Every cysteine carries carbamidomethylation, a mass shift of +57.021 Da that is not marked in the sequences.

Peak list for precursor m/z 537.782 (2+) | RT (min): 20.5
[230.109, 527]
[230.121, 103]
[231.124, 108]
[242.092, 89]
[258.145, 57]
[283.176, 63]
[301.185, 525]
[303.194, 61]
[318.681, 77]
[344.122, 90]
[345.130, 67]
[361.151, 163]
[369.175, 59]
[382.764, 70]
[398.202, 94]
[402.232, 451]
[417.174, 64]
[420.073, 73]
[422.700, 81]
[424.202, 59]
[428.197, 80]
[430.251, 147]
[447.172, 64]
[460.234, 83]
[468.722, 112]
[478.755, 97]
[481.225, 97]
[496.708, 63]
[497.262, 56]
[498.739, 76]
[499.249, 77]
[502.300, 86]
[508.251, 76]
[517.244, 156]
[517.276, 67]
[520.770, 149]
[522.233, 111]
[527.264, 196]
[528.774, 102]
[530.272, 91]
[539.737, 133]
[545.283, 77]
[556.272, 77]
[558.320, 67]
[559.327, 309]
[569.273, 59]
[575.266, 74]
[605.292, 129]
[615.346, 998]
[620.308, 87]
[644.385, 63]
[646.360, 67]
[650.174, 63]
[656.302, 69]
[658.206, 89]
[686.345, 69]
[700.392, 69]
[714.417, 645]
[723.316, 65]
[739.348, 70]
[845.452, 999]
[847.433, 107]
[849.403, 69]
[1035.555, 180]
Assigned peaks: y(3) 301.185, y(4) 402.232, y(6) 558.320, y(7) 615.346, y(8) 714.417, y(9) 845.452, b(2) 230.109, b(3) 361.151, b(5) 517.244, y(3)-H2O 283.176, b(3)-NH3 344.122, b(7)-NH3 656.302, parent-H2O 2+ 528.774, int. GVT 258.145
Putative peptide: TQMVGGVTPGK
Conf.: 99%
Elemental formula: C45H79N13O15S
Theoretical neutral mass: 1073.5539 Da
Bonds covered: 6 of 10
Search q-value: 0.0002
Taxon: Caulobacter vibrioides
Observed mass: 1073.549 Da
Termini: one end was not made by the enzyme
Order not shown by the fragments: T1-Q2, G6-V7, P9-K11

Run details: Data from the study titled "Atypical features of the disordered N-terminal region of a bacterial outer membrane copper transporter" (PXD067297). The sample analysed here came from Caulobacter vibrioides NA1000. Conditions of this sample: strain: NA1000; medium: PYE. Proteins were cut into peptides with trypsin. The mass spectrometer used for acquisition was timsTOF Pro.